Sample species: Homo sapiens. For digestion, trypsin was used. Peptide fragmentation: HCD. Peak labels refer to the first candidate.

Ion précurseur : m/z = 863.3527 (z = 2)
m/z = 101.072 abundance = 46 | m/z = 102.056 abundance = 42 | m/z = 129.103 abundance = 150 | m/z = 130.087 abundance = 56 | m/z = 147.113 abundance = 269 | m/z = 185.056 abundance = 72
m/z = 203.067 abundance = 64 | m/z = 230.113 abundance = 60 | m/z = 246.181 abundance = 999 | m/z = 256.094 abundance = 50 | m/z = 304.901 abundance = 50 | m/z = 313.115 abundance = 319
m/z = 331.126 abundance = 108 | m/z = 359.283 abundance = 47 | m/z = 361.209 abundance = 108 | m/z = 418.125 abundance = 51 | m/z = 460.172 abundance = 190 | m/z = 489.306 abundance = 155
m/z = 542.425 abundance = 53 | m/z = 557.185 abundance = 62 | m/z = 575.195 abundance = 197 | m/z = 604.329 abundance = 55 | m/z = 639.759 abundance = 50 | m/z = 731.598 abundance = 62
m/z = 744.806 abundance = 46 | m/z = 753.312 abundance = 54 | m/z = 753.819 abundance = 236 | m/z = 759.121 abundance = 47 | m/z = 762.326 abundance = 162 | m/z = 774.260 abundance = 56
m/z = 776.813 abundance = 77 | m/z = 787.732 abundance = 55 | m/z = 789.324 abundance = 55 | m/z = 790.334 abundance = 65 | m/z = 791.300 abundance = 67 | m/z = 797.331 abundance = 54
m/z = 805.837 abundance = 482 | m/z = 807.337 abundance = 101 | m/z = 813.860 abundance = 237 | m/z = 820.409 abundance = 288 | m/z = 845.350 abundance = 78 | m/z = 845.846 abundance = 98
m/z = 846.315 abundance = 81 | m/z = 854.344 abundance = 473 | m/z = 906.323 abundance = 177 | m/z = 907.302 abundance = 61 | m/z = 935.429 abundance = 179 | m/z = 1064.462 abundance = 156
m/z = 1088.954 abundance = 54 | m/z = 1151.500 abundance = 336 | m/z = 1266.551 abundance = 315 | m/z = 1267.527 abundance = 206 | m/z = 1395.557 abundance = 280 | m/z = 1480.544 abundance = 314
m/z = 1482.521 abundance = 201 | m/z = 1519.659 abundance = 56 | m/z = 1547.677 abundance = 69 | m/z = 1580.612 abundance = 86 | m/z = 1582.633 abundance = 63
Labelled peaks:
| m/z | ion |
|---|---|
| 101.072 | Q immonium |
| 102.056 | E immonium |
| 129.103 | y1-H2O |
| 130.087 | y1-NH3 |
| 147.113 | y1 |
| 185.056 | b2-H2O |
| 203.067 | b2 |
| 246.181 | y2 |
| 313.115 | b3-H2O |
| 331.126 | b3 |
| 361.209 | y3 |
| 460.172 | b4 |
| 489.306 | y4 |
| 557.185 | b5-H2O |
| 575.195 | b5 |
| 604.329 | y5 |
| 753.312 | y13-H2O++ |
| 753.819 | y13-NH3++ |
| 762.326 | y13++ |
| 797.331 | y14-NH3++ |
| 805.837 | y14++ |
| 820.409 | y7 |
| 854.344 | precursor-H2O++ |
| 935.429 | y8 |
| 1064.462 | y9 |
| 1151.500 | y10 |
| 1266.551 | y11 |
| 1395.557 | y12 |
| 1480.544 | b13 |
Assignment: N[Deamidated]SQEDSEDSEDKDVK
P(correct): 0.99
Modified residues: deamidation on N1 | Formula: C66H104N18O36 | Precursor error: +2.8 ppm | Matched intensity: 72% | Bonds covered: 13 of 14 | Taxon: Homo sapiens | Observed mass: 1724.691 Da | Stretches of unproven order: S9-E10